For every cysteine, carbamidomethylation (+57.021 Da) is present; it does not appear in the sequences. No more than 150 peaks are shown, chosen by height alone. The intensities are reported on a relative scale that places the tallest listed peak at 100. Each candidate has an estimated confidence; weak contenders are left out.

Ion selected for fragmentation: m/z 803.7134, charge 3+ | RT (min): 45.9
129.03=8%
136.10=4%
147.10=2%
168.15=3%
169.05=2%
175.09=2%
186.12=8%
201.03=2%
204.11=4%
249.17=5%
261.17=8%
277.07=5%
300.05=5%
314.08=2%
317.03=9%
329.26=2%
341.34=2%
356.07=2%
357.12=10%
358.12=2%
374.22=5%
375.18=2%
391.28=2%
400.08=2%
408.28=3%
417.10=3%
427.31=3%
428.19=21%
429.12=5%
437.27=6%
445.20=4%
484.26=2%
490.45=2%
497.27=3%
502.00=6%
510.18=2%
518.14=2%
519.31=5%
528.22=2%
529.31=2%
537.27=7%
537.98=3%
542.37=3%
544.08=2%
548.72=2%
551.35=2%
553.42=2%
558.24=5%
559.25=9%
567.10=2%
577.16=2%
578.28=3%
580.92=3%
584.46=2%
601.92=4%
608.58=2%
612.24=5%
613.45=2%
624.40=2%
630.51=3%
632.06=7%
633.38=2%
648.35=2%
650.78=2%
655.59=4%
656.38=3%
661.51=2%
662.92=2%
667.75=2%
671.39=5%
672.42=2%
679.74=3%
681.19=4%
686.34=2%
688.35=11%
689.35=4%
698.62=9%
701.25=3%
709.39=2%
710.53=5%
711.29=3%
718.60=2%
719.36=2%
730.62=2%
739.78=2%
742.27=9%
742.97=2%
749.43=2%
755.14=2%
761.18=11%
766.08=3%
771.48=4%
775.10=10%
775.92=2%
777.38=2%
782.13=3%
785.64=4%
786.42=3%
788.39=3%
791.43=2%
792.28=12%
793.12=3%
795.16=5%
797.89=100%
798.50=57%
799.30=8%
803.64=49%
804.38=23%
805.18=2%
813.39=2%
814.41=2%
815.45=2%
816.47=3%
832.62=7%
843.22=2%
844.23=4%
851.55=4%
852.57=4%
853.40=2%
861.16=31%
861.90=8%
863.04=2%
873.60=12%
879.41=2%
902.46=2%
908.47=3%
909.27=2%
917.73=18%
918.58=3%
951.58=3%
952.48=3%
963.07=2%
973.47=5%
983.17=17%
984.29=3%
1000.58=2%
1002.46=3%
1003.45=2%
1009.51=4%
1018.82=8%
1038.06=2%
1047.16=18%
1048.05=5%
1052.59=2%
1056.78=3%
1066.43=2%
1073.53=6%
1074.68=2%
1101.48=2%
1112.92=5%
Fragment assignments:
204.11	y(2) +GK
261.17	y(3) +G
688.35	y(7)
816.47	y(8) +K
873.60	y(9) +G
1002.46	y(10) +E
1073.53	y(11) +A
775.10	y(15)++
917.73	y(18)++ +LGD
983.17	y(19)++ +M
1047.16	y(21)++ +GA
698.62	y(21)+++
742.27	y(22)+++ +M
761.18	y(23)+++ +G
317.03	b(3) +QGM
445.20	b(5) +GA
129.03	y(1)-H2O
428.19	b(5)-NH3
559.25	b(6)-NH3
357.12	b(4)-NH3 or y(4)-NH3
861.16	y(17)++ or b(9)
429.12	b(5)-NH3 iso1
1003.45	y(10) iso1
1074.68	y(11) iso1
Best match: QGMGAMLGDKSMEAEGKGEQLGGK [0.99]
Elemental formula: C97H165N29O36S3
Precursor error: +2.1 ppm
Explained intensity: 28%
Bonds covered: 13 of 23
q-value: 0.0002
Protein match: CsbD family protein (N4G62_04240, A0ABU5LMS8)
Residues: 19-42
Measured neutral mass: 2408.118 Da

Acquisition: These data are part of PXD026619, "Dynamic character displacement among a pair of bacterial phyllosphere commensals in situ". Species in the dataset: Rhizobium sp. Leaf68 and Sphingomonas sp. Leaf257. Digestion protease: trypsin. Acquisition: HCD on Orbitrap Fusion. Fragment masses are of low resolution, good to about 0.5 m/z.